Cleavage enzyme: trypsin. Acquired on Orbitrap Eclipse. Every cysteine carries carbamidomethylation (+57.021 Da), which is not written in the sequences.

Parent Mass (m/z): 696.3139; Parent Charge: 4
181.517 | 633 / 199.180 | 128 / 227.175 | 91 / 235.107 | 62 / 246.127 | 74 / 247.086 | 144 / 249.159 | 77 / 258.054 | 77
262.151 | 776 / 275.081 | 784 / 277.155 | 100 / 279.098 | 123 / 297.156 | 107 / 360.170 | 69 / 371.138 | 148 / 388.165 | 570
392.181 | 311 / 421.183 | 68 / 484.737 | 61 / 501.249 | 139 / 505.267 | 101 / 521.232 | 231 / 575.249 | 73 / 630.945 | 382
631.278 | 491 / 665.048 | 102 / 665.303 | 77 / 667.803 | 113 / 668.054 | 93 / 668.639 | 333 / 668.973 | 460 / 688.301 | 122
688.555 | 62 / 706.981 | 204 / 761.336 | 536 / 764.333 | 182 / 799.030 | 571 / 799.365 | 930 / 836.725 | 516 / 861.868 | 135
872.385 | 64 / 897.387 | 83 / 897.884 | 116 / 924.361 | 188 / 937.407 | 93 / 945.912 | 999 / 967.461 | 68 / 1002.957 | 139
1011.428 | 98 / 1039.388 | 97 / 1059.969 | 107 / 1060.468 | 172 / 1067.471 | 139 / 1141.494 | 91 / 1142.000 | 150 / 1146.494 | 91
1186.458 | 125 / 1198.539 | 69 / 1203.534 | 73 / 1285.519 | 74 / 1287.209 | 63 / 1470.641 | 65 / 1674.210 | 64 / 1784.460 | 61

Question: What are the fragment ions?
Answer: 262.15 y2 +SR, 521.23 y5 +SGD, 764.33 y7 +GW, 924.36 y8 +C, 1039.39 y9 +D, 1186.46 y10 +F, 1285.52 y11 +V, 1470.64 y13 +GK, 861.87 y15++ +HD, 897.39 y16++ +A, 945.91 y17++ +P, 630.95 y17+++, 668.64 y18+++ +I, 1059.97 y19++ +D, 706.98 y19+++, 1141.49 y20++ +Y, 761.34 y20+++, 799.03 y21+++ +L, 836.73 y22+++ +L, 667.80 y23++++ +C, 275.08 b2 +NC, 388.17 b3 +L, 501.25 b4 +L, 1203.53 b21++, 937.41 y17-NH3++, 258.05 b2-NH3, 371.14 b3-NH3, 247.09 a2, 360.17 a3, 199.18 int LL-CO, 227.18 int LL, 249.16 int LY-CO, 277.16 int LY, 279.10 int YD, 392.18 int LYD, 421.18 int PAHD, 505.27 int LLYD, 631.28 y17+++ isotope, 668.05 y23++++ isotope, 668.97 y18+++ isotope, 799.37 y21+++ isotope, 897.88 y16++ isotope, 1060.47 y19++ isotope, 1142.00 y20++ isotope

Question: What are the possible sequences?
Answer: NCLLYDIPAHDGKVFDCGWSGDSR
Conf.: firm, 99%